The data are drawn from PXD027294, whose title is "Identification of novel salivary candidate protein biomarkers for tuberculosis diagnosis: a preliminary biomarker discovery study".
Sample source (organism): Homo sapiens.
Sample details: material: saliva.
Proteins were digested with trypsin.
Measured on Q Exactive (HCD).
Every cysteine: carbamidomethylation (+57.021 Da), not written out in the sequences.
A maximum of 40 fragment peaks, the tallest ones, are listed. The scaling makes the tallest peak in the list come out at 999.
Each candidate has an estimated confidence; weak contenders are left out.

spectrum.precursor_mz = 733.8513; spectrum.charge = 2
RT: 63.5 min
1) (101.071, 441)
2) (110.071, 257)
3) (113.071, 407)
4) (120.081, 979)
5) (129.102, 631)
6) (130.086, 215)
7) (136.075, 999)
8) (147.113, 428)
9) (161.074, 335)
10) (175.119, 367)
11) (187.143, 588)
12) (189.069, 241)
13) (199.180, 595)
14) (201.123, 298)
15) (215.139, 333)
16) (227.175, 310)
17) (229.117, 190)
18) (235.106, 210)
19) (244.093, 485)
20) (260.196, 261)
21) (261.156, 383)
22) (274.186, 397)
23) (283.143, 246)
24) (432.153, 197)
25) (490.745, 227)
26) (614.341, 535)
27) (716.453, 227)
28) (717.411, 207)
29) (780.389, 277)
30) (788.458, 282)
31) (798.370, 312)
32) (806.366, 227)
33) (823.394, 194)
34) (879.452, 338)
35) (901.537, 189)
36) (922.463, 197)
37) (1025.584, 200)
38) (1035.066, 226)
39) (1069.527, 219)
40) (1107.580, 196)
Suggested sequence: GMQDLVEDFK[Carbamyl]NK (prob. 0.85); or something else (prob. 0.15)
Mods: carbamylation on K10
Formula: C62H99N17O22S
Calculated monoisotopic mass: 1465.6871 Da
Intensity explained: 32%
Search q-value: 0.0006
Neutral mass: 1465.688 Da
Order taken from the database: G1-M2, Q3-D4, E7-K10
Fragment assignments:
ion	m/z
imm(F)	120.081
y1-H2O	129.102
imm(Q)	101.071
y1	147.113
y2	261.156
a2	161.074
b2	189.069
y6-NH3	806.366
y1-NH3	130.086
b4	432.153
y7	922.463
y6	823.394